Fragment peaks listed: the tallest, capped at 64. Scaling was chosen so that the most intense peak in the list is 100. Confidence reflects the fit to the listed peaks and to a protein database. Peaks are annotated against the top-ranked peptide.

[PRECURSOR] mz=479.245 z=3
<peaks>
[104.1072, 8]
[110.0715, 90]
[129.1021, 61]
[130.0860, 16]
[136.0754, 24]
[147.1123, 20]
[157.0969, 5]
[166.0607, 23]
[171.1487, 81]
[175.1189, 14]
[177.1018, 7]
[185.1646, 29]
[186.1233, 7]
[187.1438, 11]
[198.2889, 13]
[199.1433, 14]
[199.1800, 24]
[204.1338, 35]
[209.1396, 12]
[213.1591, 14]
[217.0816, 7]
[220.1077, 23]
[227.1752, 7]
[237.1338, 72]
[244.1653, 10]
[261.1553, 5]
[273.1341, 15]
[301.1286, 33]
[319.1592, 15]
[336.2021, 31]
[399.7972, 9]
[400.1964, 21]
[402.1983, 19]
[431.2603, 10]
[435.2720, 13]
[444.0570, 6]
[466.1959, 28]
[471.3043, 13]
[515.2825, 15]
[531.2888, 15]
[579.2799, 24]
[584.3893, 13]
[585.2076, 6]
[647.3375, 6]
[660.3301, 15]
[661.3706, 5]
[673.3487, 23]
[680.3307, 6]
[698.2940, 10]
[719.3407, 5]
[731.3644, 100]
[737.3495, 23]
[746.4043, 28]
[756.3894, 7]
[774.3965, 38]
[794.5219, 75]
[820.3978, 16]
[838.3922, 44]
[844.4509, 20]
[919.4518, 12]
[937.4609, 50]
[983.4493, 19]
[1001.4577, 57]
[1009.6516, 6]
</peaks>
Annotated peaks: 147.1123 is y(1) | 204.1338 is y(2) | 319.1592 is y(3) | 466.1959 is y(4) | 579.2799 is y(5) | 680.3307 is y(6) | 737.3495 is y(7) | 838.3922 is y(8) | 1001.4577 is y(9) | 199.1433 is b(2) | 435.2720 is b(4) | 129.1021 is y(1)-H2O | 130.0860 is y(1)-NH3 | 186.1233 is y(2)-H2O | 402.1983 is y(4)-CH4SO | 515.2825 is y(5)-CH4SO | 673.3487 is y(7)-CH4SO | 719.3407 is y(7)-H2O | 774.3965 is y(8)-CH4SO | 937.4609 is y(9)-CH4SO | 983.4493 is y(9)-H2O | 171.1487 is a(2) | 336.2021 is internal VVH | 400.1964 is internal VHY | 110.0715 is immonium H | 136.0754 is immonium Y
Possible sequences:
1. VVVHYTGTLM[Oxidation]DGK | 99%
Calculated monoisotopic mass: 1434.7177 Da; Matched intensity: 53%; Bonds covered: 10 of 12; Source protein: peptidylprolyl isomerase (Q8MTB4); Position in protein: 23-35; Species: Schistosoma mansoni; Precursor neutral mass: 1434.713 Da

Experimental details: Sample from Schistosoma mansoni. Conditions of this sample: material: esophageal fragment of adult worm; time: adult, 45 days after mouse infection. For digestion, trypsin was used. Source instrument: Q Exactive HF.